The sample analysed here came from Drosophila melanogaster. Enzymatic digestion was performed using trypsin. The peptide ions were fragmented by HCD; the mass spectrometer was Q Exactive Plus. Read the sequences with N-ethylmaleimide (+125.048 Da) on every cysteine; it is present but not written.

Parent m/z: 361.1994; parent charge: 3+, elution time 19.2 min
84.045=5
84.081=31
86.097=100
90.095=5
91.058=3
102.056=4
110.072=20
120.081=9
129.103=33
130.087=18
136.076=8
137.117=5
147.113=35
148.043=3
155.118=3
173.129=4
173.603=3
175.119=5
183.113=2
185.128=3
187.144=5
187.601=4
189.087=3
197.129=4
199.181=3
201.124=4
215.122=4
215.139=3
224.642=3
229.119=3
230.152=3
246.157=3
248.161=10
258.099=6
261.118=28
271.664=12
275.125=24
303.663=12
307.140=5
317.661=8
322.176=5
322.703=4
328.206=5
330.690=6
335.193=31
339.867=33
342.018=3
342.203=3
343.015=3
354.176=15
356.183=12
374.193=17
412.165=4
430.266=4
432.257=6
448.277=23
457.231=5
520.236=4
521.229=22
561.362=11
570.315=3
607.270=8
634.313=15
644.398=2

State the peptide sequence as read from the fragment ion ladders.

Precursor at m/z 361.1994 and 3+, hence neutral mass 1080.576 Da.

Here is the y series, read from the C-terminus and starting from water plus a proton (19.018):
y1 147.113: +128.095 = K
y2 248.161: +101.048 = T
y3 335.193: +87.032 = S
y4 448.277: +113.084 = L/I
y5 561.362: +113.085 = L/I
Beyond the last y ion, up to the whole peptide (MH+): 520.22 = residues left unassigned

From a start of one proton (1.007), the b ions read from the N-terminal end:
b2 275.125: +274.118 = possibly H + H
b3 374.193: +99.068 = V
b4 521.229: +147.036 = M(+15.99)
b5 634.313: +113.084 = L/I

What the steps support is [274.118]VM(ox)LLSTK; they leave the rest open. L = Leu or Ile.

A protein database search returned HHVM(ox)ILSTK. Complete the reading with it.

274.118 Da is HH, whose residues add up to 274.118.
The whole peptide comes to 1080.575 Da, against 1080.576 measured.

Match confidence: near certain
Peak annotations: Imm-K-17 84.081, Imm-L/I 86.097, Imm-H 110.072, y1-18 129.103, y1-17 130.087, y1 147.113, internal LS-28 173.129, internal LS-18 183.113, b3^2 187.601, internal ST 189.087, internal LS 201.124, y4^2 224.642, y2-18 230.152, y2 248.161, b4^2 261.118, b2 275.125, b5^2 317.661, y3 335.193, precursor-64^3 339.867, b3-18 356.183, b3 374.193, y4-18 430.266, y4 448.277, b4-64 457.231, b4 521.229, y5 561.362, b5-64 570.315, b5 634.313, y6-64 644.398